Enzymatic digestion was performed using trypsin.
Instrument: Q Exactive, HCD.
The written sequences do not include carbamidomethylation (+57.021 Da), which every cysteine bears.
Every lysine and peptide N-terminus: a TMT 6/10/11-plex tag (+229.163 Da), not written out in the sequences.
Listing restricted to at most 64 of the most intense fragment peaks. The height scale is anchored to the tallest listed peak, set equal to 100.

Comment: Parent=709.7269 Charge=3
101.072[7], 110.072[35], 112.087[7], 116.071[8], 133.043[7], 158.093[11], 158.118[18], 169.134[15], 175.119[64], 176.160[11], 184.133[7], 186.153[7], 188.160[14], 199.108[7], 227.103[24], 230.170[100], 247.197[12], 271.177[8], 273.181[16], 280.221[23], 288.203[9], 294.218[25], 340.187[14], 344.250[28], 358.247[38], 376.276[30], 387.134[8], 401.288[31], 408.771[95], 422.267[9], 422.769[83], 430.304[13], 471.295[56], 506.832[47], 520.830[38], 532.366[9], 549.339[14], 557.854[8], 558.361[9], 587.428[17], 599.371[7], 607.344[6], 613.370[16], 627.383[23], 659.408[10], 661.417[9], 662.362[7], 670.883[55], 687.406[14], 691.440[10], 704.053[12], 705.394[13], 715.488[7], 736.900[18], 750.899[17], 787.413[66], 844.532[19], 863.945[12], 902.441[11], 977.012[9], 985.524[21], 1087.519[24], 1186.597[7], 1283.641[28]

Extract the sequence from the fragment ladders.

The neutral mass is 2126.159 Da for the 3+ precursor at m/z 709.7269.

y series from the C-terminal end, starting value H2O + H+ (19.018):
y1 175.119: +156.101 = R
y2 288.203: +113.084 = L/I
y3 401.288: +113.085 = L/I
y5 627.383: +226.095 = a gap consistent with E + P
y6 787.413: +160.030 = C(+57.02)
y7 902.441: +115.028 = D
y9 1087.519: +185.078 = a gap consistent with A + N, or G + Q
y10 1186.597: +99.078 = V
y11 1283.641: +97.044 = P
Subtracting the last y ion from MH+: 843.53 = a gap (residues unknown)

b fragments, read from the N-terminus, starting with one proton (1.007):
b1 587.428: +586.421 = K(+229.16) with the terminal +229.16
b2 715.488: +128.060 = Q
b3 844.532: +129.044 = E

Result: KQEPV[185.078]DC[226.095]LLR, incomplete where a mass is shown. Leu and Ile weigh the same, so both are written L.

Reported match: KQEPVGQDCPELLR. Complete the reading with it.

185.078 Da is GQ, whose residues add up to 185.080.
226.095 Da is PE, whose residues add up to 226.095.
The whole peptide comes to 2126.156 Da, against 2126.159 measured.

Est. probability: 0.99
Peaks accounted for: {"101.072": "immonium Q", "112.087": "immonium R-NH3", "133.043": "immonium C(cam)", "158.093": "y1-NH3", "175.119": "y1", "199.108": "internal EP-CO", "227.103": "internal EP", "230.170": "whole tag", "271.177": "y2-NH3", "288.203": "y2", "294.218": "b1++", "340.187": "internal PEL", "358.247": "b2++", "387.134": "internal CPE", "401.288": "y3", "422.769": "b3++", "471.295": "b4++", "520.830": "b5++", "549.339": "b6++", "587.428": "b1", "613.370": "b7++", "627.383": "y5", "670.883": "b8++", "704.053": "parent-NH3+++", "715.488": "b2", "750.899": "b9++", "787.413": "y6", "844.532": "b3", "863.945": "b11++", "902.441": "y7", "1087.519": "y9", "1186.597": "y10", "1283.641": "y11"}